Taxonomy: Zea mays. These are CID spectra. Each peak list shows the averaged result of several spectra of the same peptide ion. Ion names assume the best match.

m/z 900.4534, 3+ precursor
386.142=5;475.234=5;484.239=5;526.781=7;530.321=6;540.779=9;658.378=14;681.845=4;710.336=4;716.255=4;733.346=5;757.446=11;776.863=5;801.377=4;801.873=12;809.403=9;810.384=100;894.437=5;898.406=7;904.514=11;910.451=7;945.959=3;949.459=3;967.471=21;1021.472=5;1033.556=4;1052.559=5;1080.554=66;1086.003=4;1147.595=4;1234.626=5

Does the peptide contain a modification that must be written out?
Yes. Present: carbamidomethylation on C13.

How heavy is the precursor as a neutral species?
2698.338 Da, from (m/z − 1.00728) × 3.

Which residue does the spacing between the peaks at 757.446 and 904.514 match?
Observed difference: 147.068. Matching residue: phenylalanine (F). Residue mass: 147.068.

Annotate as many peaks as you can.
y4 530.321; y5 658.378; y6 757.446; y7 904.514; y8 1033.556; y9 1147.595; y10 1234.626; y11^2 681.845; y13^2 810.384; y16^2 945.959; b7 710.336; b8 809.403; b9 910.451; b10 967.471; b10^2 484.239; b11 1080.554; b11^2 540.779; b14^2 733.346; b15^2 776.863; b17^2 898.406; b19^2 1021.472; y13-H2O^2 801.377; y13-NH3^2 801.873; b10-H2O 949.459; b10-H2O^2 475.234; a11 1052.559; prec-H2O^3 894.437; int. PC(cam)Q 386.142; int. PC(cam)QSNE 716.255

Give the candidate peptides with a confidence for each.
VGSHISEVTGIPC(cam)QSNEFVQELLR
Certainty: almost certain, 99%
Lower-ranked matches: -

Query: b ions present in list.
b7, b8, b9, b10, b11, b14, b15, b17 and b19.

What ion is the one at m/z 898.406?
The peak at m/z 898.406 is the ion b17^2, which here means the first 17 residues (VGSHISEVTGIPCQSNE), charge 2+.